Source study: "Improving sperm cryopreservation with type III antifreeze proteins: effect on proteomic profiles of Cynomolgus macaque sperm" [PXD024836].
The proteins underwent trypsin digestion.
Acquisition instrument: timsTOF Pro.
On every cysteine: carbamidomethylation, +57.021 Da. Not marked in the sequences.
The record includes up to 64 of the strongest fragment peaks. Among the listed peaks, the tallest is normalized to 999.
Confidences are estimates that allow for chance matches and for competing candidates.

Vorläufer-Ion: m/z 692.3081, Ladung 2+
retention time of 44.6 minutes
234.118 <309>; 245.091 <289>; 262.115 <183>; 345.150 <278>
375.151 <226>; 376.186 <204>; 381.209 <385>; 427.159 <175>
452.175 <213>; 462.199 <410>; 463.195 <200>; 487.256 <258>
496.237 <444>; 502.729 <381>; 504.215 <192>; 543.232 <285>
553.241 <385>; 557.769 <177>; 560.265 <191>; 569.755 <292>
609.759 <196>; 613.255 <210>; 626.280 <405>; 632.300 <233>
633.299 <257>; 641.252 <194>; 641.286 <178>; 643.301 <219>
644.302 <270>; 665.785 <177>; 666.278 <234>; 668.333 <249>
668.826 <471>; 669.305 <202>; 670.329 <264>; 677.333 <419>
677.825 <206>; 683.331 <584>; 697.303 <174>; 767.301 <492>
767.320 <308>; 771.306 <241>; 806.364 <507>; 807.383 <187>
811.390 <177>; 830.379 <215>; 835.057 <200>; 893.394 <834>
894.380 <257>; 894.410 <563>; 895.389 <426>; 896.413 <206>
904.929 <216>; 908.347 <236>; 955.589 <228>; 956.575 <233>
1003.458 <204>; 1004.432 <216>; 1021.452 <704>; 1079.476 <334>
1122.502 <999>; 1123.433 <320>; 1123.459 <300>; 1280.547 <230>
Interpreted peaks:
| m/z | ion |
|---|---|
| 381.209 | y3 |
| 496.237 | y4 |
| 643.301 | y5 |
| 806.364 | y6 |
| 893.394 | y7 |
| 1021.452 | y8 |
| 1122.502 | y9 |
| 262.115 | b2 |
| 626.280 | y5-NH3 |
| 1004.432 | y8-NH3 |
| 553.241 | y9-NH3^2 |
| 245.091 | b2-NH3 |
| 345.150 | b3-H2O |
| 234.118 | a2 |
Best candidate: NFTQSYFDFSK (almost certain, 99%)
Mods: none
Molecular formula: C65H86N14O20
Monoisotopic mass: 1382.6143 Da
Error: -9.1 ppm
Precursor neutral mass: 1382.602 Da